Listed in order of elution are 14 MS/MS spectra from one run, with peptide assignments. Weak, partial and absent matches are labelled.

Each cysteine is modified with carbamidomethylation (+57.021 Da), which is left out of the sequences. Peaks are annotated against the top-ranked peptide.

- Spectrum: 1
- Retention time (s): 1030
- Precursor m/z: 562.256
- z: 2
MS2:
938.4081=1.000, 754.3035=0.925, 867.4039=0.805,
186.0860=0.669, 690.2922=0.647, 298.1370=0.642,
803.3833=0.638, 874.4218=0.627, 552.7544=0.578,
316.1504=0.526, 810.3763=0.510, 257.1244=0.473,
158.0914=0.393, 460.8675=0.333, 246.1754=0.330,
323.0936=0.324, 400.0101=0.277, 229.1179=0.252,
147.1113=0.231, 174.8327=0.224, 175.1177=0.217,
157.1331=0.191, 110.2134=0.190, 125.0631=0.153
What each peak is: 938.4081 = y8, 754.3035 = y6, 867.4039 = y7, 186.0860 = b2, 298.1370 = int(LDS-H2O), 803.3833 = y7-CH4SO, 874.4218 = y8-CH4SO, 316.1504 = int(LDS), 257.1244 = b3, 158.0914 = a2, 229.1179 = int(LD), 175.1177 = y1
Possible identities:
1) NAALDSTEM(+15.99)R | probable, 90%
Chemical formula: C43H74N14O19S
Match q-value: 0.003

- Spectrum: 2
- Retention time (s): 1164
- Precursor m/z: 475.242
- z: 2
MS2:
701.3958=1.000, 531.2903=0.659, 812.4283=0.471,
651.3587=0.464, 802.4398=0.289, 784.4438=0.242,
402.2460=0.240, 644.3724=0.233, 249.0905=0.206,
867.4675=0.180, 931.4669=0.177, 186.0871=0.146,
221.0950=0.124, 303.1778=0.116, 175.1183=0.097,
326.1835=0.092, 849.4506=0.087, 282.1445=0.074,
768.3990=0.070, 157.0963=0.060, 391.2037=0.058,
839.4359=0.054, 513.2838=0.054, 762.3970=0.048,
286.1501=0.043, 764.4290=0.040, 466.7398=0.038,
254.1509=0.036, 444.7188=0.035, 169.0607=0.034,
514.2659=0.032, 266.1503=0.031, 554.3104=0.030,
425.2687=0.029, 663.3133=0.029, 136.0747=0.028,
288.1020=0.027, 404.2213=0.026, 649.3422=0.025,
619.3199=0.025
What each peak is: 701.3958 = y6, 531.2903 = y4, 802.4398 = y7, 402.2460 = y3, 644.3724 = y5, 249.0905 = b2, 221.0950 = a2, 303.1778 = y2, 175.1183 = y1, 513.2838 = y4-H2O, 286.1501 = y2-NH3, 514.2659 = y4-NH3, 266.1503 = y4^2, 288.1020 = b3-H2O
Possible identities:
1) M(+15.99)TGIEVQR | confident, 99%
Chemical formula: C38H68N12O14S
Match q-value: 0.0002

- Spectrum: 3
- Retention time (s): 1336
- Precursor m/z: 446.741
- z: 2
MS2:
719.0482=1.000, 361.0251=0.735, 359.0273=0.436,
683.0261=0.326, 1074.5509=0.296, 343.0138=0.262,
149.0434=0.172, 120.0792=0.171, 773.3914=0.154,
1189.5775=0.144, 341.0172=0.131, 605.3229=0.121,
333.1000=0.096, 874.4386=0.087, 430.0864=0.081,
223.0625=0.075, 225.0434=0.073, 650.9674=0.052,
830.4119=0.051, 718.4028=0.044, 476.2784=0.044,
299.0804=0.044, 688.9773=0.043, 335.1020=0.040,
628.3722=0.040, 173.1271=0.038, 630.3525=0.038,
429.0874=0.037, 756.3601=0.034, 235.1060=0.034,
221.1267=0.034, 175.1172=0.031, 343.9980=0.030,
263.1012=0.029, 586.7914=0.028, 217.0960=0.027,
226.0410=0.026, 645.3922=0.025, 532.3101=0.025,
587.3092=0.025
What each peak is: 605.3229 = y5, 718.4028 = y6, 476.2784 = y4, 175.1172 = y1, 587.3092 = y5-H2O
Possible identities:
1) SSIETLSR | probable, 90%
Chemical formula: C36H65N11O15
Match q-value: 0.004
Looks chimeric with: FDSLTPEESRR (3+), giving 263.1012 = b2, 773.3914 = y6, 874.4386 = y7, 1074.5509 = y9, 1189.5775 = y10

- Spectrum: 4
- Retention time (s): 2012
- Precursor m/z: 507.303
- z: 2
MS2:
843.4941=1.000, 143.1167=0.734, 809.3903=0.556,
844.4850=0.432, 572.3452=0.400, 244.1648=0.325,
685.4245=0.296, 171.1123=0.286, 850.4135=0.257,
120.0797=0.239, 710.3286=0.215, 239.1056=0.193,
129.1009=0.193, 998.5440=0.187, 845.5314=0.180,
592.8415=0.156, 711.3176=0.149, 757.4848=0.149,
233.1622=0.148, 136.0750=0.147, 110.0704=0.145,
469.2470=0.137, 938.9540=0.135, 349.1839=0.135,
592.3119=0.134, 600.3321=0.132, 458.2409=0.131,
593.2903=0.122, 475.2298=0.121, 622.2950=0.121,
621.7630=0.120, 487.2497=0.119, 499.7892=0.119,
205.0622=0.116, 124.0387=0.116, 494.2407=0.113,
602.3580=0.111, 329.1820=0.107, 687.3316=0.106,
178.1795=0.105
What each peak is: 843.4941 = y8, 143.1167 = a2, 572.3452 = y5, 244.1648 = y2, 685.4245 = y6, 171.1123 = b2, 129.1009 = y1-H2O, 329.1820 = b4
Possible identities:
1) AVSALSQIPK | probable, 90%
Chemical formula: C45H80N12O14
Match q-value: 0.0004

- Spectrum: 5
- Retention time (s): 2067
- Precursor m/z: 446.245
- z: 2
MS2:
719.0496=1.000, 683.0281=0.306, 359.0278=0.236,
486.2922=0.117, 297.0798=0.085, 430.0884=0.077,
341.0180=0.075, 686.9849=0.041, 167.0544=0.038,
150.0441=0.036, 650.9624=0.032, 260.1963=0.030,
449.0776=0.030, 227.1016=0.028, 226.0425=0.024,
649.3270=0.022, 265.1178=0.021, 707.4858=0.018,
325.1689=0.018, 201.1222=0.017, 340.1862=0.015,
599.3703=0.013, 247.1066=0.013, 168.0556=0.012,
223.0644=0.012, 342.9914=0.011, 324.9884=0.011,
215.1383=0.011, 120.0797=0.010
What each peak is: 486.2922 = y4, 260.1963 = y2, 265.1178 = a2, 599.3703 = y5
Possible identities:
1) EYIPEIK | probable, 90%
Chemical formula: C42H66N8O13
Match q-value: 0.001

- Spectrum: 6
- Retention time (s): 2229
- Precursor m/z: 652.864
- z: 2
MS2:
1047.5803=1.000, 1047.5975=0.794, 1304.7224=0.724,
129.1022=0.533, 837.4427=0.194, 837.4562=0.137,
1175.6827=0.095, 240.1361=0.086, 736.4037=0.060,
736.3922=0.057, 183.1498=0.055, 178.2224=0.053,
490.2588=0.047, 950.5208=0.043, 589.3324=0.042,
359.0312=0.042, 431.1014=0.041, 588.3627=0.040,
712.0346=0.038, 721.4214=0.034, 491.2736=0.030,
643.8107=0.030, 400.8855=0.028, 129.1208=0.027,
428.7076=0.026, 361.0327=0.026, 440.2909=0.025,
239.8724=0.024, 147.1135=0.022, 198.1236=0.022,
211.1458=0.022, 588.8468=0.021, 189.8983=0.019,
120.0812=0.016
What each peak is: 1047.5803 = y10, 1304.7224 = precursor, 129.1022 = y1-H2O, 837.4427 = y8, 1175.6827 = y11, 240.1361 = b2-H2O, 736.4037 = y7, 490.2588 = y5, 950.5208 = y9, 589.3324 = y6, 147.1135 = y1, 120.0812 = immonium F
Possible identities:
1) (+42.01)-SKPITFVTGNAK | confident, 99%
Chemical formula: C59H97N15O18
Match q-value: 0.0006

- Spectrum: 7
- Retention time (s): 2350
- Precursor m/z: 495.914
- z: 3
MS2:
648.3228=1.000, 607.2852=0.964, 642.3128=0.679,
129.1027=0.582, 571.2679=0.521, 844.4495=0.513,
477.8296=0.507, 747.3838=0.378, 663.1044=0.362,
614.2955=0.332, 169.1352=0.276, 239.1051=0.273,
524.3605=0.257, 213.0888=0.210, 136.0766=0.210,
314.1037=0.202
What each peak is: 648.3228 = y4, 571.2679 = b6, 844.4495 = y6, 747.3838 = y5, 136.0766 = immonium Y
Possible identities:
1) HAYAAGAPVYFYR | probable, 90%
Chemical formula: C72H96N18O17
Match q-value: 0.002

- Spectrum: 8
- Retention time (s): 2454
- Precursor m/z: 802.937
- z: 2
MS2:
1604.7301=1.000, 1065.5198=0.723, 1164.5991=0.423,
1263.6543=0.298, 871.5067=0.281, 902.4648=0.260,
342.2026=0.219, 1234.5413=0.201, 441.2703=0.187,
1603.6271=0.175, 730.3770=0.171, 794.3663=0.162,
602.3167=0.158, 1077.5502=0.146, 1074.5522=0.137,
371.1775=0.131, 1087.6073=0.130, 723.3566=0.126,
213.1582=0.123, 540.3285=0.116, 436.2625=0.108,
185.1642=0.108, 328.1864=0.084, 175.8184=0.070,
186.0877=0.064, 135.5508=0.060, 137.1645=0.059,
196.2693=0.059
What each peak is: 1065.5198 = y9, 1164.5991 = y10, 1263.6543 = y11, 902.4648 = y8, 342.2026 = b3, 441.2703 = b4, 730.3770 = y6, 602.3167 = y5, 213.1582 = b2, 540.3285 = b5, 185.1642 = a2, 328.1864 = int(VEV), 186.0877 = int(QG)
Possible identities:
1) IVEVVYTAQGEQLR | confident, 99%
Chemical formula: C71H117N19O23
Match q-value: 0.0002

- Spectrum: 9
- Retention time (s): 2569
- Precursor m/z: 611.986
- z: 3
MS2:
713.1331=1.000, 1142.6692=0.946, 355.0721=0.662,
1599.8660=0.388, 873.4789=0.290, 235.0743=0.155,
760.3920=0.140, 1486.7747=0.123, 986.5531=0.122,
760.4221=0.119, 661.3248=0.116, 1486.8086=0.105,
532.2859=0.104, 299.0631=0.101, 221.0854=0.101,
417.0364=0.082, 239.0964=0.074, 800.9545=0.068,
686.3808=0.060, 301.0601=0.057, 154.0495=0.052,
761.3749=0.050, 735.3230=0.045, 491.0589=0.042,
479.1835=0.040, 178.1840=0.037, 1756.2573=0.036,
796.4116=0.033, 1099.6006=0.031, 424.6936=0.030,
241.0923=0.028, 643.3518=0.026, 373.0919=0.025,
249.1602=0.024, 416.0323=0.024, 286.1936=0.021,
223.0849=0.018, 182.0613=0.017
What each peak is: 1599.8660 = y15, 873.4789 = y8, 235.0743 = b2, 760.3920 = y7, 1486.7747 = y14, 986.5531 = y9, 661.3248 = y6, 532.2859 = y5, 686.3808 = y13^2
Possible identities:
1) SM(+15.99)LDSGQLLIVEGDGRK | confident, 99%
Chemical formula: C76H132N22O28S
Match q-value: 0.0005

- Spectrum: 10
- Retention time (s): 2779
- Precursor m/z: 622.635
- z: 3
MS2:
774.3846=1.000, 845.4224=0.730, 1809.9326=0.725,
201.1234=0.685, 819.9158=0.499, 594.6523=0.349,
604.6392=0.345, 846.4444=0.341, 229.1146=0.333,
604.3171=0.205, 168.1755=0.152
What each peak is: 774.3846 = y6, 845.4224 = y7, 201.1234 = a2, 229.1146 = b2
Possible identities:
1) IDYSDLSNIAPEHYTK | possible, 60%

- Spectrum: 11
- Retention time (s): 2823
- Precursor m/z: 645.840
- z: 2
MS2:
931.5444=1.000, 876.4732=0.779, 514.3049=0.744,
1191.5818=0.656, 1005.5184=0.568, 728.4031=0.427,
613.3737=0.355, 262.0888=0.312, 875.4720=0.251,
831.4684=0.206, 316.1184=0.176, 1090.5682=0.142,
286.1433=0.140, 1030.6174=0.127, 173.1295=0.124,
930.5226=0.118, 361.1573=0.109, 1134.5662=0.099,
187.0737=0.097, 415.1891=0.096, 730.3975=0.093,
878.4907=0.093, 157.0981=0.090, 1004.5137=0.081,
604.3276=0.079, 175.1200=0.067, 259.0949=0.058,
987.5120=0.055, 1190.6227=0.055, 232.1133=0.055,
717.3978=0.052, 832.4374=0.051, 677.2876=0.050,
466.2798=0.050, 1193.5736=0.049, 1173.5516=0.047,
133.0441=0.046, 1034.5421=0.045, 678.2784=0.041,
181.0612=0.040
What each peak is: 831.4684 = y8, 1090.5682 = y10, 173.1295 = a2, 930.5226 = y9, 361.1573 = b3, 604.3276 = y6, 133.0441 = immonium C(cam)
Possible identities:
1) SLCVNLSAADIK | probable, 90%
Chemical formula: C54H95N15O19S
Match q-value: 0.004
Looks chimeric with: VGEEFDVPLER (2+), giving 157.0981 = b2, 175.1200 = y1, 286.1433 = b3, 415.1891 = b4, 514.3049 = y4, 613.3737 = y5, 677.2876 = b6, 728.4031 = y6, 875.4720 = y7, 1004.5137 = y8

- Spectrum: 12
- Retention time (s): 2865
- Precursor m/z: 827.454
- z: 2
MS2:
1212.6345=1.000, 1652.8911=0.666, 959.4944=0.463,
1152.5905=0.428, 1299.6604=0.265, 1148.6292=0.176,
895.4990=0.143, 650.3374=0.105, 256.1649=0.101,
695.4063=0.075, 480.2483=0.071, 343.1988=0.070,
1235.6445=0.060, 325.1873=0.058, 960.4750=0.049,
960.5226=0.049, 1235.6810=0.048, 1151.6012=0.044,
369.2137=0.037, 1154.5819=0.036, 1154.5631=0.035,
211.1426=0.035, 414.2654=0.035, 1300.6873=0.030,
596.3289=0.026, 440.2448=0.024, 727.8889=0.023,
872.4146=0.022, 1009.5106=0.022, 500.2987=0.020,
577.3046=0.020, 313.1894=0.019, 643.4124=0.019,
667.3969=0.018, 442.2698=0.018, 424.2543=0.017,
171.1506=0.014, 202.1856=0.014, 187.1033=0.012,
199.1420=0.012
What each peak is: 1212.6345 = y11, 959.4944 = y8, 1299.6604 = y12, 895.4990 = y8-CH4SO, 650.3374 = y12^2, 256.1649 = b3, 695.4063 = b8, 480.2483 = y8^2, 343.1988 = int(GVVS), 424.2543 = b5-H2O, 199.1420 = int(VV)
Possible identities:
1) VGVVSPGVPM(+15.99)EIALNR | probable, 90%
Chemical formula: C72H124N20O22S
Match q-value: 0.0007

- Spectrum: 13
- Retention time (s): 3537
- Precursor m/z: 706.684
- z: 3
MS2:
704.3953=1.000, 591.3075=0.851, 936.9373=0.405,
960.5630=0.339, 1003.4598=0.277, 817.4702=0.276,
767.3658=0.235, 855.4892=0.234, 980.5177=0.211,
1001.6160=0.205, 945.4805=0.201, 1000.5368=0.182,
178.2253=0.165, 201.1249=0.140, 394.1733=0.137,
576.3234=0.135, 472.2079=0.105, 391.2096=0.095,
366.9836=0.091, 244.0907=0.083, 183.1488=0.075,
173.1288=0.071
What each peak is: 704.3953 = y6, 591.3075 = y5, 936.9373 = y15-NH3^2, 817.4702 = y7, 945.4805 = y15^2, 201.1249 = a2, 472.2079 = b4
Possible identities:
1) LDQDLDKYM(+15.99)YLISLSER | probable, 90%
Chemical formula: C93H148N22O32S
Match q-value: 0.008

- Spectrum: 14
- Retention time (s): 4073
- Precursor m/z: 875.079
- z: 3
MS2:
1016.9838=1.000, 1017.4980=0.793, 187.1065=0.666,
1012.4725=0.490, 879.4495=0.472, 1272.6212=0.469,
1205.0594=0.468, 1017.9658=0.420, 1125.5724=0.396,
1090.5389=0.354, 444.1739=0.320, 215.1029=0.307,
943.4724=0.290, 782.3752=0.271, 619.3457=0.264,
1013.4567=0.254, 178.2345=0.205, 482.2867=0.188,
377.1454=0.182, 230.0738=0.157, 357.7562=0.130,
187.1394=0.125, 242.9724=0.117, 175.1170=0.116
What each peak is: 1016.9838 = y16^2, 187.1065 = a2, 1205.0594 = y19^2, 1125.5724 = y9, 1090.5389 = y17^2, 444.1739 = b4, 215.1029 = b2, 943.4724 = y15^2, 619.3457 = y5, 482.2867 = y4, 377.1454 = int(NDF), 175.1170 = y1
Possible identities:
1) DVNDFFENELQFLTEYHGHLR | probable, 90%
Chemical formula: C119H167N31O37
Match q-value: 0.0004

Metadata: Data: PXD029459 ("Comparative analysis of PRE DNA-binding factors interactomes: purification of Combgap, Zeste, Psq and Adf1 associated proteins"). The sample is from Drosophila melanogaster. Enzymatic digestion was performed using trypsin. Tandem mass spectra were obtained on Orbitrap Fusion Lumos.